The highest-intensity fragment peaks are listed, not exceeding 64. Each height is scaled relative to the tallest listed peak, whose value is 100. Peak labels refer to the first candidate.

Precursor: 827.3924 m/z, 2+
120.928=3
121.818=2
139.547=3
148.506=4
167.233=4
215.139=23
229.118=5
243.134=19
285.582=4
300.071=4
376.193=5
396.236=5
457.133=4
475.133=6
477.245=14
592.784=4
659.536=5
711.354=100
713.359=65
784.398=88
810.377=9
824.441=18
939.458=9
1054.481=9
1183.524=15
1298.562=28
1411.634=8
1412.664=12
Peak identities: y4+ 376.193, y5+ 477.245, y7+ 711.354, y8+ 824.441, y9+ 939.458, y10+ 1054.481, y11+ 1183.524, y12+ 1298.562, y13+ 1411.634, b2+ 243.134, a2+ 215.139, internal LD 229.118, internal DEDD 475.133
Match: ELLDEDDLPHTGSGR 99%
PTMs: none
Calculated monoisotopic mass: 1652.7642 Da
Error: +3.7 ppm
Matched intensity: 54%
Cleavages seen: 9 of 14
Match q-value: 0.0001
Organism: Trichoplusia ni
Neutral mass: 1652.770 Da
Order taken from the database: E1-L2, P9-H10, G12-R15

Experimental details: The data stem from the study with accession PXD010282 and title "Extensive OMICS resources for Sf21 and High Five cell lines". The study's record names Spodoptera frugiperda and Trichoplusia ni. Sample details: strain: High Five; material: cells; extract: tryptic peptides, high pH reversed-phase prefractionated; method: MaxQuant Andromeda peak list, HCD FTMS. Proteolytic enzyme: trypsin. The software merged each recognised isotope cluster into one peak at charge 1.